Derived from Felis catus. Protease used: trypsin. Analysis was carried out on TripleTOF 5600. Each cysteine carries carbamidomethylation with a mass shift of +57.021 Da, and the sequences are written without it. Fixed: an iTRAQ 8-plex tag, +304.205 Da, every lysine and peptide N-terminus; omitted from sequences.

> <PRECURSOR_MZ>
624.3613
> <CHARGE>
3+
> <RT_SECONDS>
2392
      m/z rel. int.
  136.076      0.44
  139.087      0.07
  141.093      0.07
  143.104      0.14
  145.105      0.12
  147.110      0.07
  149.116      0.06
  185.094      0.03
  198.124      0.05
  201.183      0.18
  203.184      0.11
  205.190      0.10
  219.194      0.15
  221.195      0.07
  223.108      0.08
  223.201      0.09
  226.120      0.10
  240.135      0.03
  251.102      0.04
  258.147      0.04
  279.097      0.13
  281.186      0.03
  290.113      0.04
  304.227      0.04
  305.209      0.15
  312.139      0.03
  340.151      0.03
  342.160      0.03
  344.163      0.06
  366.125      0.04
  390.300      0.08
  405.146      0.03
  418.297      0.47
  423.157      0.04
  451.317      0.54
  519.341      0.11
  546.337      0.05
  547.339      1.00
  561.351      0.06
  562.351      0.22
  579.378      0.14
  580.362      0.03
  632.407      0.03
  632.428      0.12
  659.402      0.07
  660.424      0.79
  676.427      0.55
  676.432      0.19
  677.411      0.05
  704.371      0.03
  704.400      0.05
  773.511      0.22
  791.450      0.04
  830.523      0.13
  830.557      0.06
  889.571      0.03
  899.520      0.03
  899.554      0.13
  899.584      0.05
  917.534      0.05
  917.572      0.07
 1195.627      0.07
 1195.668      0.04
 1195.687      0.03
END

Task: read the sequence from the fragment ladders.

Precursor neutral mass is 1870.062 Da (m/z 624.3613, charge state 3+).

y ladder from the C-terminus, baseline water + proton = 19.018:
y1 451.317: +432.299 = K(+304.21)
y2 579.378: +128.061 = Q
y3 676.432: +97.054 = P
y4 791.450: +115.018 = D
What remains between the final y ion and the whole peptide (MH+)? 1079.62 = an unresolved gap

b ladder from the N-terminus, baseline proton = 1.007:
b1 418.297: +417.290 = L/I with the terminal +304.21
b2 547.339: +129.042 = E
b3 660.424: +113.085 = L/I
b4 773.511: +113.087 = L/I
b5 830.523: +57.012 = G
b6 917.572: +87.049 = S
b8 1195.668: +278.096 = perhaps D + Y, or F + M (order unknown)
Remaining mass between the last b ion and MH+ - H2O: 657.39 = an unresolved gap

Between the cleavages of b 917.572 and y 791.450, by the precursor mass: 163.05 = Y

We match the spectrum to IELLGSYDPQK, calculated mass 1870.066 Da. Telling L from I takes more than these masses.

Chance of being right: 99%
Explained peaks:
* 547.34 = b2
* 660.42 = b3
* 451.32 = y1
* 418.30 = b1
* 136.08 = imm(Y)
* 562.35 = y2-NH3
* 773.51 = b4
* 676.43 = y3
* 579.38 = y2
* 830.52 = b5
* 279.10 = YD internal
* 899.55 = b6-H2O
* 632.43 = a3
* 519.34 = a2
* 226.12 = PQ internal
* 223.11 = SY-CO internal
* 390.30 = a1
* 917.57 = b6
* 659.40 = y3-NH3
* 198.12 = PQ-CO internal
* 251.10 = SY internal
* 791.45 = y4
* 258.15 = LGS internal
* 1195.67 = b8
* 240.14 = LGS-H2O internal
* 889.57 = a6